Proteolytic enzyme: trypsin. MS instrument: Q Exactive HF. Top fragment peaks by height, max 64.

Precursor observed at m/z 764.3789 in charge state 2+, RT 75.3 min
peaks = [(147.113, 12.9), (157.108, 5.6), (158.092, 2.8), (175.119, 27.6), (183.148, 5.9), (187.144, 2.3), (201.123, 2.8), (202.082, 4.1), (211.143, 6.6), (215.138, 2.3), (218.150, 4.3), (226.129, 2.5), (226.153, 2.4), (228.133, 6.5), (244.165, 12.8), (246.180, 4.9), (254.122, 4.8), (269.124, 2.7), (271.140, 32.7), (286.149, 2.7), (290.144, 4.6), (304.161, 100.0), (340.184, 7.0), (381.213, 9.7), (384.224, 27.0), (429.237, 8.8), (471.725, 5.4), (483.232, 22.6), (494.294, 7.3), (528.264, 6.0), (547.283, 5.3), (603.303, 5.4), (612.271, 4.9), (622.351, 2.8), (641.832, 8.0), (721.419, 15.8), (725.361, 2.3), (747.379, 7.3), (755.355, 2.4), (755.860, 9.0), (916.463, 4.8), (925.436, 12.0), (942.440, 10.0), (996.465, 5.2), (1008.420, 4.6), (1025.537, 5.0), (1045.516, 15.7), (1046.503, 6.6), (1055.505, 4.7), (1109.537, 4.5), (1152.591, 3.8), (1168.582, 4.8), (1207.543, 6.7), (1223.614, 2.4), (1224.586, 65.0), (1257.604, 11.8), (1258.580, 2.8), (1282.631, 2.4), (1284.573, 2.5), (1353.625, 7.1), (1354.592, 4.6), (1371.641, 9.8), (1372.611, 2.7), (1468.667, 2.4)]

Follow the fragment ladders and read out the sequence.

Precursor neutral mass is 1526.743 Da (m/z 764.3789, charge state 2+).

We read the y series from the C-terminus, starting from water plus a proton (19.018):
y1 175.119: +156.101 = R
y2 304.161: +129.042 = E
y(n) 603.303: +299.142 = unidentified residues
y(n) 916.463: +313.160 = unidentified residues
y(n) 1045.516: +129.053 = E
y(n) 1257.604: +212.088 = a gap that may be D + P (this step gives no order)
y(n) 1371.641: +114.037 = N
Between the last y ion and the whole peptide (MH+): 156.11 = R

b ions: N-terminus first, starting mass one proton (1.007):
b(n) 483.232: +482.225 = unidentified residues
b(n) 612.271: +129.039 = E
b(n) 725.361: +113.090 = L/I
b(n) 925.436: +200.075 = a gap that may be A + E (this step gives no order)
b(n) 996.465: +71.029 = A
b(n) 1109.537: +113.072 = L/I
b(n) 1353.625: +244.088 = a gap that may be D + E, or M(+15.99) + P (this step gives no order)
Gap between the last b ion and the whole peptide (MH+, less water): 156.11 = R

The complement of y 304.161 lies 115.06 from b 1109.537: D

From these steps alone: RN{212.088}EL{200.075}ALDER. Leu and Ile weigh the same, so both are written L.

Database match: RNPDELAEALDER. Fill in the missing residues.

212.088: PD, 212.080 by calculation
200.075: AE, 200.080 by calculation
Whole peptide: calculated 1526.732 Da, measured 1526.743.

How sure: confident, 99%
Peak identities:
mz,ion
175.119,y1
304.161,y2
603.303,y5
916.463,y8
1045.516,y9
1257.604,y11
1371.641,y12
483.232,b4
612.271,b5
725.361,b6
925.436,b8
996.465,b9
1109.537,b10
1224.586,b11
1353.625,b12
157.108,y1-H2O
158.092,y1-NH3
286.149,y2-H2O
1354.592,y12-NH3
254.122,b2-NH3
1207.543,b11-NH3
755.355,precursor-H2O++
755.860,precursor-NH3++